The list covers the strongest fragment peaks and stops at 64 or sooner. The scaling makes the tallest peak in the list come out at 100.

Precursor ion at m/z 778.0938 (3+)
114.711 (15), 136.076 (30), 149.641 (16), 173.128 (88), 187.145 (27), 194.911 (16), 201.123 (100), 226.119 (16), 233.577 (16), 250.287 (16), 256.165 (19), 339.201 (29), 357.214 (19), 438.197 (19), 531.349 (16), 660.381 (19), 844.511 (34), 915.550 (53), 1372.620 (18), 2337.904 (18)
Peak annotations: 531.349: y_5 | 844.511: y_8 | 915.550: y_9 | 201.123: b_2 | 357.214: b_4 | 339.201: b_4-H2O | 173.128: a_2 | 226.119: int. PQ | 256.165: int. VGV | 136.076: imm. Y
Peptide call: SIVGVYETPQETIAAIEGLLTK
Match confidence: strong, 90%
PTMs: none; Chemical formula: C105H174N24O35; Calculated monoisotopic mass: 2331.2573 Da; Mass error: +1.0 ppm; Backbone bonds with an ion: 5 of 21; From protein: Stress response protein YsnF (ysnF, P94560); Position in protein: 3-24; Species: Bacillus subtilis; Observed mass: 2331.260 Da; Stretches of unproven order: S1-I2, V3-G4, V5-I13, A15-E17, G18-K22

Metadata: Organism of origin: Bacillus subtilis subsp. subtilis str. 168. The sample: strain: 168. The proteins had been digested by trypsin. Spectrometer: Q Exactive.